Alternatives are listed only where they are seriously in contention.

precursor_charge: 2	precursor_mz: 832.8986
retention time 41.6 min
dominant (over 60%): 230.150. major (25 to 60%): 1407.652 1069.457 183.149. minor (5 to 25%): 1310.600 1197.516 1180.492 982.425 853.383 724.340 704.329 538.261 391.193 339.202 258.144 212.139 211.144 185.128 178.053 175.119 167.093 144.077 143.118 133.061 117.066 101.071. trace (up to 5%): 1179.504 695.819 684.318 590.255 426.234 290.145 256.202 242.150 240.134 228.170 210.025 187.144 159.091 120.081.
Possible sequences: {"(+57.02)-SLPLQSEEWFTDR": "65%", "anything else": "35%"}
Precursor neutral mass: 1663.783 Da
Ions assigned: 101.07: immonium Q, 117.07: a1, 120.08: immonium F, 159.09: immonium W, 175.12: y1, 183.15: int LP-CO, 211.14: int LP, 230.15: a2, 240.13: b2-H2O, 242.15: int LQ, 258.14: b2, 290.15: y2, 339.20: int PLQ, 391.19: y3, 426.23: int PLQS, 538.26: y4, 590.26: y9-H2O(2+), 684.32: int PLQSEE, 695.82: y11-NH3(2+), 704.33: y11(2+), 724.34: y5, 853.38: y6, 982.43: y7, 1069.46: y8, 1179.50: y9-H2O, 1180.49: y9-NH3, 1197.52: y9, 1310.60: y10, 1407.65: y11

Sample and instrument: Biological source: Macrostomum lignano. Sample details: strain: DV1; material: adhesive footprints. Peptides were generated by digestion with trypsin. Acquisition: HCD on Q Exactive.